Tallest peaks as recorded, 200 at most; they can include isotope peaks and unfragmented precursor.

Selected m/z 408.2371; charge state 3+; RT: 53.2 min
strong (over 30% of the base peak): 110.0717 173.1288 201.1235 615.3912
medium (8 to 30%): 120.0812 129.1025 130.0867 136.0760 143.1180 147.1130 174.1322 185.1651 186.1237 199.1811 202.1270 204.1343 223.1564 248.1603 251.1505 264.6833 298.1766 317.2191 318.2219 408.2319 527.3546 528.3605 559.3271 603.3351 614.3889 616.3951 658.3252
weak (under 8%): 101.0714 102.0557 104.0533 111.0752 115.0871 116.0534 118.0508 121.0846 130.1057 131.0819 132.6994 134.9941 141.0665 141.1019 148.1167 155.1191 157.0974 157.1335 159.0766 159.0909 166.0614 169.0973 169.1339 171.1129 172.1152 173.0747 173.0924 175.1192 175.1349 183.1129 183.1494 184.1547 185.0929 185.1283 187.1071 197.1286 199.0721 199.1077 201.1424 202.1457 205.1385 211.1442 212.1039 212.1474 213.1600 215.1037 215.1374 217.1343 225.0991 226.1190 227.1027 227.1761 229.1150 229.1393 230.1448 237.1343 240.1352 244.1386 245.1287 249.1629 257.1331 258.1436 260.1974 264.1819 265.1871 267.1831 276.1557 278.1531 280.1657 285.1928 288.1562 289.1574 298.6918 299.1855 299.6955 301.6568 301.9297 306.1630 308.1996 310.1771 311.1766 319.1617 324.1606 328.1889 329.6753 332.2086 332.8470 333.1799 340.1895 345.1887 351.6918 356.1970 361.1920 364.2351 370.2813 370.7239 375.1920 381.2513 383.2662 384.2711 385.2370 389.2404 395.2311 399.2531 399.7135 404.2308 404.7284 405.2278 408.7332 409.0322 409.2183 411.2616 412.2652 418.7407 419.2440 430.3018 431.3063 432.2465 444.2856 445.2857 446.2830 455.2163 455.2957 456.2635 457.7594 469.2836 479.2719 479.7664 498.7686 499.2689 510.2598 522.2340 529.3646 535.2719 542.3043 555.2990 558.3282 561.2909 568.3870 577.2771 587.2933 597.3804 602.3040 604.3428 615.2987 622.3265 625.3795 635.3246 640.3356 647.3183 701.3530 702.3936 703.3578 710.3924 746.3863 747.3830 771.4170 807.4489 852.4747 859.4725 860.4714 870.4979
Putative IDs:
- LLHLVHDFTK: 99%
Modified residues: none | Formula: C58H91N15O14 | Bonds covered: 8 of 9 | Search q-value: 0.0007 | Neutral mass: 1221.689 Da
Fragment annotation: 147.11: y1, 248.16: y2, 395.23: y3, 510.26: y4, 647.32: y5, 324.16: y5++, 746.39: y6, 859.47: y7, 498.77: y8++, 332.85: y8+++, 227.18: b2, 364.24: b3, 129.10: y1-H2O, 130.09: y1-NH3, 479.27: b8-H2O++, 199.18: a2, 110.07: H immonium, 120.08: F immonium, 111.08: H immonium isotope, 121.08: F immonium isotope, 130.11: y1-H2O isotope, 148.12: y1 isotope, 249.16: y2 isotope, 333.18: y8+++ isotope, 499.27: y8++ isotope, 747.38: y6 isotope, 860.47: y7 isotope

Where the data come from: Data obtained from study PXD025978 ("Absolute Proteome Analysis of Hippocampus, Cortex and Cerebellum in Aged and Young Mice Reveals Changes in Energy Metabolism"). The origin of the sample is Mus musculus. The sample: strain: C57BL/10J; extract: SDS lysate, MED FASP LysC and trypsin digest. Digestion was done with trypsin. MS instrument: Q Exactive HF | fragmentation: HCD.